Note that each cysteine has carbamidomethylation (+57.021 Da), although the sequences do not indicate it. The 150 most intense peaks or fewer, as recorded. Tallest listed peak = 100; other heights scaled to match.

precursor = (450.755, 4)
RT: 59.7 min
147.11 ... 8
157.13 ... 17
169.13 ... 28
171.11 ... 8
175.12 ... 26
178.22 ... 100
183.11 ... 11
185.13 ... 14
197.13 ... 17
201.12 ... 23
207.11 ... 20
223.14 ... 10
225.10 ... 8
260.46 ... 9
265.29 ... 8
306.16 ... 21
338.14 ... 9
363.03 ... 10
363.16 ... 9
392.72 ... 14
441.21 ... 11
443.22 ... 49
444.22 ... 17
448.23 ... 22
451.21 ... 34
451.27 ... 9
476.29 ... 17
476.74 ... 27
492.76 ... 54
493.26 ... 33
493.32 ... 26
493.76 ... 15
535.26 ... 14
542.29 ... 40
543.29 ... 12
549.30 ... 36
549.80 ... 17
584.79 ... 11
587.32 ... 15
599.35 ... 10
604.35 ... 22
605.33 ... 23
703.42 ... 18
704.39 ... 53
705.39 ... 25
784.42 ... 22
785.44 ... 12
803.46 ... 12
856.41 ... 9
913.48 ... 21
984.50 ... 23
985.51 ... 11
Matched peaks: 175.12 y1+ | 306.16 y2+ | 443.22 y3+ | 542.29 y4+ | 784.42 y5+ | 392.72 y5++ | 913.48 y6+ | 984.50 y7+ | 492.76 y7++ | 549.30 y8++ | 476.29 b4+ | 604.35 b5+ | 703.42 b6+ | 448.23 y6-H2O++ | 587.32 b5-NH3+ | 157.13 int LA-CO | 185.13 int LA | 363.16 int AYQ | 444.22 y3+ isotope | 493.26 y7++ isotope | 493.76 y7++ 2nd isotope | 549.80 y8++ isotope | 985.51 y7+ isotope
Top candidate: KLAYQVLAEK[GG]VHMR
Posterior probability: 99%
Formula: C80H134N24O21S; Calculated mass: 1798.9876 Da; Share of listed intensity explained: 49%; Cleavages seen: 10 of 13; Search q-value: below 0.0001; From protein: Condensin complex subunit 3 (NCAPG, Q9BPX3); Residues: 226-239; Protein's organism: Homo sapiens; Observed mass: 1798.991 Da

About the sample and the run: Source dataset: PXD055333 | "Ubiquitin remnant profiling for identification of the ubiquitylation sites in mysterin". This one is from Homo sapiens. Experimental condition: strain: HEK293T; material: cells; genotype: mysterin wild type overexpression; extract: K-ε-GG ubiquitin remnant peptide enrichment. Protease: trypsin. Instrument and fragmentation method: Orbitrap Fusion Lumos, HCD.